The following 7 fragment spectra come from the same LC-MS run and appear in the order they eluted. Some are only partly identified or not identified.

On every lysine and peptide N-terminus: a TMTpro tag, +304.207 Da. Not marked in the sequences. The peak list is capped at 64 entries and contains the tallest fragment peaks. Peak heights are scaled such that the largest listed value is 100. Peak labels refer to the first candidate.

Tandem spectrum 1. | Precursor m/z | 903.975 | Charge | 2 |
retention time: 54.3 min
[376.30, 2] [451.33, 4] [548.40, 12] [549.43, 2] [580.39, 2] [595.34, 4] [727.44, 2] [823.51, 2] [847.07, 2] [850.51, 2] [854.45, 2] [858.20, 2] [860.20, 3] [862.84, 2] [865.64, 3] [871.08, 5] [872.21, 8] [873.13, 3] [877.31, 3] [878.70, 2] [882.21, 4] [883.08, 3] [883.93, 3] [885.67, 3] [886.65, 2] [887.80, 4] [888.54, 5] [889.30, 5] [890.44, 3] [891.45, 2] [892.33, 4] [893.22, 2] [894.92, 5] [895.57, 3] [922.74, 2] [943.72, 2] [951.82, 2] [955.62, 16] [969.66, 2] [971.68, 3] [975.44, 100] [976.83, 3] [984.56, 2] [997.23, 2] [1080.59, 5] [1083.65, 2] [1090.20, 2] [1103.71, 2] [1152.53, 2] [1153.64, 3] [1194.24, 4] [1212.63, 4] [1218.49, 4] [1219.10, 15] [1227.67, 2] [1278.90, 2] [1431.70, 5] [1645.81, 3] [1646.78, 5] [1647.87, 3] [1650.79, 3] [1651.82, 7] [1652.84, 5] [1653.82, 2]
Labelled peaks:
ion	m/z
y5	595.34
y7 +VE	823.51
y10 +GTV	1080.59
y11 +F	1227.67
y13 +GF	1431.70
b1 +A	376.30
b3 +GF	580.39
b4 +F	727.44
b6 +GT	885.67
b7 +V	984.56
b8 +V	1083.65
b9 +E	1212.63
Assignment: AGFFGTVVEYGAER
Confidence: probable
Modified residues: only the fixed ones; Protein: DnaJ homolog subfamily C member 11 (DNAJC11, Q9NVH1)

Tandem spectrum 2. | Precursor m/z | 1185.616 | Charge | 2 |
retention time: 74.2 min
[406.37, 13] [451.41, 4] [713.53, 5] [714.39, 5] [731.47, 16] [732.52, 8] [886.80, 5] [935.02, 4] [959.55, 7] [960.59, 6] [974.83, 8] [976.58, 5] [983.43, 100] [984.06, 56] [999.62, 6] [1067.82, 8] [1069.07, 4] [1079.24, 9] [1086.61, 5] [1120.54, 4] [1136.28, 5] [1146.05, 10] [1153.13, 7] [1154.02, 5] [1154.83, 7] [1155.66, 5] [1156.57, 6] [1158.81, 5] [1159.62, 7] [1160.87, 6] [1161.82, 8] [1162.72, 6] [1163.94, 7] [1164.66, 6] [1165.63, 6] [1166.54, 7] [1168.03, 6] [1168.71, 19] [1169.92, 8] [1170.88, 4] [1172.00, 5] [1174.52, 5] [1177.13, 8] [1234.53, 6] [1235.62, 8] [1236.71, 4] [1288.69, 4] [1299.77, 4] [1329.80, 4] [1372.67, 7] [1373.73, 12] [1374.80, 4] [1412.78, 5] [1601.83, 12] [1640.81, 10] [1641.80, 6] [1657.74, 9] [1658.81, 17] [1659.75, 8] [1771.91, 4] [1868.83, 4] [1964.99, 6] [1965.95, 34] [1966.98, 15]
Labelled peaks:
ion	m/z
y6	731.47
y8 +ID	959.55
y10 +SD	1161.82
y12 +PN	1372.67
y15 +GPM	1657.74
y18 +PPL	1964.99
y18²⁺	983.43
b1 +T	406.37
y15-NH3	1640.81
a8	1067.82
y6 13C	732.52
y10 13C	1162.72
y15-NH3 13C	1641.80
Assignment: TPPLGPMPNSDIDLSNLER
Confidence: probable
Modified residues: only the fixed ones; Protein: Large ribosomal subunit protein mL38 (MRPL38, Q96DV4)

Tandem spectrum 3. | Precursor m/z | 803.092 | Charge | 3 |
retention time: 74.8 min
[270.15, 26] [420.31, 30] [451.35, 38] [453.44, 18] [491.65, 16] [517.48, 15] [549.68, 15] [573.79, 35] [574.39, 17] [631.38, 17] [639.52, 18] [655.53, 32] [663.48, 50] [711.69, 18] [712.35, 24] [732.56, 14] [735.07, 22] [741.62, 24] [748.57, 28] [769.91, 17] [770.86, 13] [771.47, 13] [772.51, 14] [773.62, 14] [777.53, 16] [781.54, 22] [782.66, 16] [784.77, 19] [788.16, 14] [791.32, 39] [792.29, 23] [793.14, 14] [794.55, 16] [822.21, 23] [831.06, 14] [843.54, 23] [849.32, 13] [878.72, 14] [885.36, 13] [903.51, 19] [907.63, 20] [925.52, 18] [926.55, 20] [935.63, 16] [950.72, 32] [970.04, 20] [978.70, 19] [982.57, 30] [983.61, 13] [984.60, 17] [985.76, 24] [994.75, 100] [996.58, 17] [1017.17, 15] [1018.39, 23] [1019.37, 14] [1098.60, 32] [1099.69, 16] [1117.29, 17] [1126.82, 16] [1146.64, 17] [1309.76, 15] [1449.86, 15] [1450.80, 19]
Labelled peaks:
ion	m/z
y10	1098.60
y10²⁺	549.68
y11²⁺ +Y	631.38
b8	1146.64
b8²⁺	573.79
b9 +Y	1309.76
b9²⁺	655.53
b14²⁺	903.51
b18²⁺	1117.29
y10 13C	1099.69
Assignment: IGMDALQIYPISQANANQR
Confidence: uncertain

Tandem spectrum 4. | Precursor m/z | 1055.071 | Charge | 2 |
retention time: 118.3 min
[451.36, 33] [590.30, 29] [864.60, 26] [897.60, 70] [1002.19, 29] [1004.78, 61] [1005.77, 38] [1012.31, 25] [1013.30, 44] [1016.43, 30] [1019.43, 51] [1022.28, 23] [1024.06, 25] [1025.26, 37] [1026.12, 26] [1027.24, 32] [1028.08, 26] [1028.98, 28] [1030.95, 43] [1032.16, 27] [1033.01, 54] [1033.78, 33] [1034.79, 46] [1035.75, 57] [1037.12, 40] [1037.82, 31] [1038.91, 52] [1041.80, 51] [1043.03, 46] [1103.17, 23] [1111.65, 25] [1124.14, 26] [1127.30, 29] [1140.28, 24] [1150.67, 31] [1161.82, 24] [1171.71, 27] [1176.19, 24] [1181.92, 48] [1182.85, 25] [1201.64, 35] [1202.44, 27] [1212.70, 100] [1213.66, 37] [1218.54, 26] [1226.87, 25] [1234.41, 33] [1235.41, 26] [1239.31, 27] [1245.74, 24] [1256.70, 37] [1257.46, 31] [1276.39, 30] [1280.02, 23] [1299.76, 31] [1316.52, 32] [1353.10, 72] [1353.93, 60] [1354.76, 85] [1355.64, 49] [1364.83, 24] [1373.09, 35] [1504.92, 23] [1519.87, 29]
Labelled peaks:
ion	m/z
y6	590.30
y9 +PPL	897.60
y12 +SNF	1245.74
y13 +A	1316.52
b5	864.60
b8 +SNF	1212.70
b11 +PPL	1519.87
b8 13C	1213.66
Assignment: FDLLASNFPPLPGSSSR
Confidence: probable
Modified residues: only the fixed ones; Protein: La-related protein 4 (LARP4, Q71RC2)

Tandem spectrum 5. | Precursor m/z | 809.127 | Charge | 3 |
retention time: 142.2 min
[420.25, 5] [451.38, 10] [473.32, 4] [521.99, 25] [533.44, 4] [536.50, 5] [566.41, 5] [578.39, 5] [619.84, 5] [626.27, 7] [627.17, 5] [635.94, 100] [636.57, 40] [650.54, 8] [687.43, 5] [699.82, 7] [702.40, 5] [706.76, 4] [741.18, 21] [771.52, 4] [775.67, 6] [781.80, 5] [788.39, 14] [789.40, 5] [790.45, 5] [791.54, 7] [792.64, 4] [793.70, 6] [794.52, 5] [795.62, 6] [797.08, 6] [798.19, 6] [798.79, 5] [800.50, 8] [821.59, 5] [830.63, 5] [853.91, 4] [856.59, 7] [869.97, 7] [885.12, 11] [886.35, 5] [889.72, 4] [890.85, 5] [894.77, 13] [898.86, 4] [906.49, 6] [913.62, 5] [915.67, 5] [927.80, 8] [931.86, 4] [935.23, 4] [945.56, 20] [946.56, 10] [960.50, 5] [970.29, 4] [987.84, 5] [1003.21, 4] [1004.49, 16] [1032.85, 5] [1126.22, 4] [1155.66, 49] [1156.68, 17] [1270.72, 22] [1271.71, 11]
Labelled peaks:
ion	m/z
y6	687.43
y7 +L	800.50
y8 +I	913.62
y11 +PPY	1270.72
y11²⁺	635.94
y13²⁺ +PL	741.18
b1 +D	420.25
b2 +L	533.44
b5 +PSL	830.63
b6 +D	945.56
b7²⁺ +P	521.99
b8 +L	1155.66
b6 13C	946.56
b8 13C	1156.68
y11 13C	1271.71
Assignment: DLPSLDPLPPYILAEAQLR
Confidence: secure
Modified residues: only the fixed ones; Protein: Cytoplasmic tRNA 2-thiolation protein 2 (CTU2, Q2VPK5)

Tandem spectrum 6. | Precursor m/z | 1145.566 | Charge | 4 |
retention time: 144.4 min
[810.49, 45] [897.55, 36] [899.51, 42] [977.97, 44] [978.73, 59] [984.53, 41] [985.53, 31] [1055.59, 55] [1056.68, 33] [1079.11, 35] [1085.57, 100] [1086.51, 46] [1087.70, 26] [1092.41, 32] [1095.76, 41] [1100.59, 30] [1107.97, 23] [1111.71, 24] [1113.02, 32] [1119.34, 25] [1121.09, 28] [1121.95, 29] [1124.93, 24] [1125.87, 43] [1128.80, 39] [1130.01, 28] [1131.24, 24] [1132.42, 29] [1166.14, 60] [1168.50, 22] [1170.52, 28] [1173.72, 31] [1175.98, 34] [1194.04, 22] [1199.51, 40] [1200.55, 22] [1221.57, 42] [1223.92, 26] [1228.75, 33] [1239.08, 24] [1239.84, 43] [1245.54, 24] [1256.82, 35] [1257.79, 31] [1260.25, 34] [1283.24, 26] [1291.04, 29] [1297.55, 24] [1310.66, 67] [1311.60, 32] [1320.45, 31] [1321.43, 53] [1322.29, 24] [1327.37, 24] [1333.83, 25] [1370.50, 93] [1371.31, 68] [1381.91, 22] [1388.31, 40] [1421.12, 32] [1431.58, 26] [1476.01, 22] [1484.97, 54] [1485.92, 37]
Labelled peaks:
ion	m/z
y7	810.49
y8 +S	897.55
y9 +S	984.53
y10 +A	1055.59
y11 +I	1168.50
y12 +E	1297.55
y20²⁺	1125.87
b5	899.51
b6 +W	1085.57
b8 +PQ	1310.66
b15²⁺	1239.08
b17²⁺ +YV	1370.50
b18²⁺ +T	1421.12
b19²⁺ +Q	1484.97
b19-H2O²⁺	1476.01
y9 13C	985.53
y10 13C	1056.68
b6 13C	1086.51
b8 13C	1311.60
Assignment: GFDFQWPQPDKPMFFYVTQGQEEIASSGTSYLNR
Confidence: secure
Modified residues: only the fixed ones; Protein: Regulator of nonsense transcripts 1 (UPF1, Q92900)

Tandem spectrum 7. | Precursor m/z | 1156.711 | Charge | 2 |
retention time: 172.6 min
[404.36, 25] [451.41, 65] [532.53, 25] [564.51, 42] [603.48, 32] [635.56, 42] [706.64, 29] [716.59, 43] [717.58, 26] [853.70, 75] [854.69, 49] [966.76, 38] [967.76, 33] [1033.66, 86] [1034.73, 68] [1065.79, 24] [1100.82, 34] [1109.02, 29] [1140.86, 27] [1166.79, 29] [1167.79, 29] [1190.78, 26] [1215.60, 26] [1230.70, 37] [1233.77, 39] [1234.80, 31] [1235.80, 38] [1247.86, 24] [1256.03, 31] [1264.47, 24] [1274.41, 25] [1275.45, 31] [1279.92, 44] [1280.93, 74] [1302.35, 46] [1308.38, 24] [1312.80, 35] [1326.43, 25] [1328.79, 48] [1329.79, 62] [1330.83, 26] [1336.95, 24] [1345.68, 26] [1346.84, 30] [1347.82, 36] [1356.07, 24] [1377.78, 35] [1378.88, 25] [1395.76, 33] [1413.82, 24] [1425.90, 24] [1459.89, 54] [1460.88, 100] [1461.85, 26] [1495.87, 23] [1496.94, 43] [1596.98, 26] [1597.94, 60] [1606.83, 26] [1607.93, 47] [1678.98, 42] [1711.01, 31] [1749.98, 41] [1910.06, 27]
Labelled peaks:
ion	m/z
y1 +K	451.41
y2 +L	564.51
y3 +A	635.56
y4 +A	706.64
y5 +F	853.70
y6 +I	966.76
y8 +SL	1166.79
y9 +I	1279.92
y11 +TD	1495.87
y12 +T	1596.98
b1 +V	404.36
b2 +Q	532.53
b3 +A	603.48
b4 +L	716.59
b7 +TTD	1033.66
b9 +IS	1233.77
b10 +L	1346.84
b11 +I	1459.89
b4 13C	717.58
y5 13C	854.69
b7 13C	1034.73
b9 13C	1234.80
Assignment: VQALTTDISLIFAALK
Confidence: secure
Modified residues: only the fixed ones; Protein: La-related protein 1 (LARP1, Q6PKG0)

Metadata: Organism: Homo sapiens. Sample conditions: strain: HEK293T; material: cultured cells; extract: AHA-labelled newly synthesized proteins, streptavidin enrichment. Digested with trypsin. The instrument in this experiment was Orbitrap Fusion Lumos; ions were fragmented by CID. Expect fragment mass errors of up to 0.5 m/z.